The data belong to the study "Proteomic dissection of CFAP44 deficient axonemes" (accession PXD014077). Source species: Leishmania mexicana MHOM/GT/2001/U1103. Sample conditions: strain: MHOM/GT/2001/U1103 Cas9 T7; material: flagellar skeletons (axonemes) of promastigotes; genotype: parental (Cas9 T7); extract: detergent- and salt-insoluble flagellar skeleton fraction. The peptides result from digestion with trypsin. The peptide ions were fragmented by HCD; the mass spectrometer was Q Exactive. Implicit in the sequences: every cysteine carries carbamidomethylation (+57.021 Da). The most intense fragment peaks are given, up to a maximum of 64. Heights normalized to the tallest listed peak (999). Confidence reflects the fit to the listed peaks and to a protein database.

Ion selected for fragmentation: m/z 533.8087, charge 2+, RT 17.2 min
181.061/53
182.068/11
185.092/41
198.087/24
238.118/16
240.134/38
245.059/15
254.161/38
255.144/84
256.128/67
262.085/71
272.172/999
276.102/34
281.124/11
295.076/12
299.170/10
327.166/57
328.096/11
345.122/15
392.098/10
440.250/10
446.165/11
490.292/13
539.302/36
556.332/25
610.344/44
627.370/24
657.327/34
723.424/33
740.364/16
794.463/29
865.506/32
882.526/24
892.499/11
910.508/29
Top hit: SPAAIAPQRR (99%)
PTMs: none | Precursor mass error: -1.4 ppm | Bonds covered: 7 of 9 | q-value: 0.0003 | From protein: Uncharacterized protein (LMXM_09_1110, E9AMW2) | Organism: Leishmania mexicana | Residues the ladder does not order: P7-R9
Fragment ions: [(185.092, "b(2)"), (238.118, "b(3)-H2O"), (240.134, "internal PAA"), (256.128, "b(3)"), (299.170, "a(4)"), (327.166, "b(4)"), (440.250, "b(5)"), (490.292, "y(9)++"), (539.302, "y(4)-NH3"), (556.332, "y(4)"), (610.344, "y(5)-NH3"), (627.370, "y(5)"), (723.424, "y(6)-NH3"), (794.463, "y(7)-NH3"), (865.506, "y(8)-NH3"), (882.526, "y(8)"), (892.499, "b(9)")]